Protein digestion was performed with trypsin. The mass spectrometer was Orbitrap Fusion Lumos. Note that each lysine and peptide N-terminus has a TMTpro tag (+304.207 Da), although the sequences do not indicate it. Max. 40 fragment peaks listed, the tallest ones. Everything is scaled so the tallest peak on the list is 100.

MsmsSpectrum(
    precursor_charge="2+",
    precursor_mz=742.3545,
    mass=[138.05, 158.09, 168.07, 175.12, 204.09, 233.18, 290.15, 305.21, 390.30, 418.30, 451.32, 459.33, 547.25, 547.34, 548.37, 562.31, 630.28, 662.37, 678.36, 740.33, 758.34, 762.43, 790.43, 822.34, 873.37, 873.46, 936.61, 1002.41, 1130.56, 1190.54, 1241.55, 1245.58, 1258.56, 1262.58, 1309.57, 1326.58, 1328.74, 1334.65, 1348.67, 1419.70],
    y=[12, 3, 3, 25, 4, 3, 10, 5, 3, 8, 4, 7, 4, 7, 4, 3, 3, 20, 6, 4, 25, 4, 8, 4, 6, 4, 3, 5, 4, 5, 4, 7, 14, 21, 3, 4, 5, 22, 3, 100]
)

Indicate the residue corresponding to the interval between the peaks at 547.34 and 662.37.
The interval measures 115.03 and matches aspartate (D), residue mass 115.03.

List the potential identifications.
LEDQM[+15.9949]QEDR - firm

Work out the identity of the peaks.
158.09 is y1-NH3+, 175.12 is y1+, 290.15 is y2+, 305.21 is tag ion, 390.30 is a1+, 418.30 is b1+, 547.25 is y4+, 547.34 is b2+, 630.28 is y5-CH4SO+, 662.37 is b3+, 758.34 is y6-CH4SO+, 762.43 is a4+, 790.43 is b4+, 822.34 is y6+, 873.37 is y7-CH4SO+, 873.46 is b5-CH4SO+, 1002.41 is y8-CH4SO+, 1130.56 is b7-CH4SO+